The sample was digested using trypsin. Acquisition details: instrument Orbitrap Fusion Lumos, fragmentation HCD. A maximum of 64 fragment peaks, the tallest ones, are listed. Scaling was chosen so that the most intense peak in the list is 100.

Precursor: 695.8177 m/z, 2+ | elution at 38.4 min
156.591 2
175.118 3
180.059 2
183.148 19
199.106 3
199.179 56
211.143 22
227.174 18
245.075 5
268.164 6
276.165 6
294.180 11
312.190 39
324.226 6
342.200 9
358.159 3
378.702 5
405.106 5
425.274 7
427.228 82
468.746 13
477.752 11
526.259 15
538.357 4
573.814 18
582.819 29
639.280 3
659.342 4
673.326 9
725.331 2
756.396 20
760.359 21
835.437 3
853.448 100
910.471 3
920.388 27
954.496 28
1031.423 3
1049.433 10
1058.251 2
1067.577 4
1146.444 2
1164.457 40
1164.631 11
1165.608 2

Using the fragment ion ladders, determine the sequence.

The precursor ion (m/z 695.8177, charge 2+) has a neutral mass of 1389.621 Da.

The y series is read from the C-terminus and starts from water plus a proton (19.018):
y1 175.118: +156.100 = R
y2 276.165: +101.047 = T
y4 526.259: +250.094 = a gap, perhaps S + Y
y5 673.326: +147.067 = F
y6 760.359: +87.033 = S
y7 920.388: +160.029 = C(+57.02)
y8 1049.433: +129.045 = E
y9 1164.457: +115.024 = tentatively D
Whole peptide (MH+) minus the last y ion: 226.17 = tentatively L/I + L/I

b ions, from the N-terminus, starting at a proton (1.007):
b2 227.174: +226.167 = tentatively L/I + L/I
b3 342.200: +115.026 = tentatively D

These steps get as far as [gap 226.167][gap 115.026]EC[Carbamidomethyl]SF[gap 250.094]TR, leaving the gaps open.

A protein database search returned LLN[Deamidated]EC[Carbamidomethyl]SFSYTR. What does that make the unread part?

226.167 Da is LL, whose residues add up to 226.168.
115.026 Da is N[Deamidated], whose residues add up to 115.027.
250.094 Da is SY, whose residues add up to 250.095.
Calculated mass 1389.623 Da; observed 1389.621 Da.

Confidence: confident
Peaks accounted for: 199.179 a2+, 1164.457 y9+, 920.388 y7+, 760.359 y6+, 227.174 b2+, 526.259 y4+, 1049.433 y8+, 342.200 b3+, 673.326 y5+, 276.165 y2+, 405.106 internal N[Deamidated]EC[Carbamidomethyl], 175.118 y1+, 639.280 y10++, 358.159 internal LN[Deamidated]E, 1031.423 y8-H2O+, 1146.444 y9-H2O+